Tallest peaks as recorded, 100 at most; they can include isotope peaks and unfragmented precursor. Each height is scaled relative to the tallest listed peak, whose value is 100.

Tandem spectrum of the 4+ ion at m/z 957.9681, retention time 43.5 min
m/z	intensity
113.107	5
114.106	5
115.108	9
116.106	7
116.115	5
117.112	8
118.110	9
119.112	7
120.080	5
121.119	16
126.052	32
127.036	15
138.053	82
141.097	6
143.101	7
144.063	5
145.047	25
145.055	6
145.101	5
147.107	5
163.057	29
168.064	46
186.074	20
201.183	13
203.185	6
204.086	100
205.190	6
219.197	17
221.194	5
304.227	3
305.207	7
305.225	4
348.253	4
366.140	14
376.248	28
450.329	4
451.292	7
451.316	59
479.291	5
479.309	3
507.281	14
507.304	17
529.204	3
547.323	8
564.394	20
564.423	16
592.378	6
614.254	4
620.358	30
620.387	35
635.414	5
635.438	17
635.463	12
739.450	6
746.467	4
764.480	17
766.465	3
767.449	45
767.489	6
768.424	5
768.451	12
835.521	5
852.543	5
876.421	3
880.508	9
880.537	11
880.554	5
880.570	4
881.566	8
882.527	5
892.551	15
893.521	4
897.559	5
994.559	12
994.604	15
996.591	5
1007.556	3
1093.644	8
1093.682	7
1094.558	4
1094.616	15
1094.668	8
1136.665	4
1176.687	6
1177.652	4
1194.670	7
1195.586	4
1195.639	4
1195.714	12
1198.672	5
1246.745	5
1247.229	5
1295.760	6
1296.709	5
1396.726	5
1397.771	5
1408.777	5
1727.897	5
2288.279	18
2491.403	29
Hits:
1. [iTRAQ8plex]-AMLFINVTSDGAEALK[iTRAQ8plex] plus an N-glycan near 1541 Da; its composition is open (very likely, 90%)
Labelled peaks:
- y1, 451.316
- y2, 564.394
- y3, 635.438
- y4, 764.480
- y5, 835.521
- y6, 892.551
- y7, 1007.556
- y8, 1094.616
- y9, 1195.639
- y11, 1408.777
- b1, 376.248
- b2, 507.281
- b4, 767.449
- b6, 994.559
- b7, 1093.644
- b8, 1194.670
- b10, 1396.726
- y4-H2O, 746.467
- b8-H2O, 1176.687
- b8-NH3, 1177.652
- a1, 348.253
- a2, 479.291
- a3, 592.378
- HexNAc fragment oxonium, 138.053
- HexNAc fragment oxonium, 144.063
- HexNAc-2H2O oxonium, 168.064
- HexNAc-H2O oxonium, 186.074
- HexNAc oxonium, 204.086
- HexHexNAc oxonium, 366.140
- Y0, 2288.279
- Y1, 2491.403
- reporter ion, 113.107
- reporter ion, 114.106
- reporter ion, 115.108
- reporter ion, 116.106
- reporter ion, 116.115
- reporter ion, 117.112
- reporter ion, 118.110
- reporter ion, 119.112
- reporter ion, 121.119
- b4 13C, 768.451

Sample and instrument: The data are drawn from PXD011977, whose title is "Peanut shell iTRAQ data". Taxon: Arachis hypogaea. Experimental condition: run type: fraction series; material: shell; extract: high-pH reversed-phase peptide fraction; itraq channels: mixed treatment conditions. Proteins were subjected to digestion with trypsin. The mass spectrometer used for acquisition was TripleTOF 5600.